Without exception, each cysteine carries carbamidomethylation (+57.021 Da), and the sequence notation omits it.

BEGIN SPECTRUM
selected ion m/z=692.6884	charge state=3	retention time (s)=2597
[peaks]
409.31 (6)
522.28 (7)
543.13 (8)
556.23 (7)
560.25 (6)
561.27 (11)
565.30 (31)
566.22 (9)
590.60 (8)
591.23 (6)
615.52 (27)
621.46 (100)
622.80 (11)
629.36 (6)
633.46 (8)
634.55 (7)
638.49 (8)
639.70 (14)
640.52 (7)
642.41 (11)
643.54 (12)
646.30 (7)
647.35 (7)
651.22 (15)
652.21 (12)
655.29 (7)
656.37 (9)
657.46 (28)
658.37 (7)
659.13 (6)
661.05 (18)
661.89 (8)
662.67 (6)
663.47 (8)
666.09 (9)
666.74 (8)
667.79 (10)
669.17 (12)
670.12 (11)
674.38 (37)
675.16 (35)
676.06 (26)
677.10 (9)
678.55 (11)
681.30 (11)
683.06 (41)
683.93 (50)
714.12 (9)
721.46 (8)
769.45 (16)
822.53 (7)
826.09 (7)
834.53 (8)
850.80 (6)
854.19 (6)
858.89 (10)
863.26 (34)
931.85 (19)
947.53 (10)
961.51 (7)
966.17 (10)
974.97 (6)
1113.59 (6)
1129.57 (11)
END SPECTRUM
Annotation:
409.31 → b4
522.28 → b5
565.30 → y10²⁺
621.46 → y17³⁺
678.55 → y12²⁺
714.12 → y13²⁺
721.46 → b7
834.53 → y15²⁺
863.26 → y16²⁺
931.85 → y17²⁺
947.53 → b9
961.51 → y8
1129.57 → y10
Rank 1: TLHGLQAPEPASHTLFNDK (prob. 99%)
Modified residues: none
Chemical formula: C92H142N26O29
Theoretical neutral mass: 2075.0436 Da
Precursor error: -0.1 ppm
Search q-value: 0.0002
Residues whose order the peaks leave open: T1-L2, P8-E9, P10-A11, S12-K19

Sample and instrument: The enzyme used for digestion was trypsin. These are CID spectra. Fragment masses are of low resolution, good to about 0.5 m/z.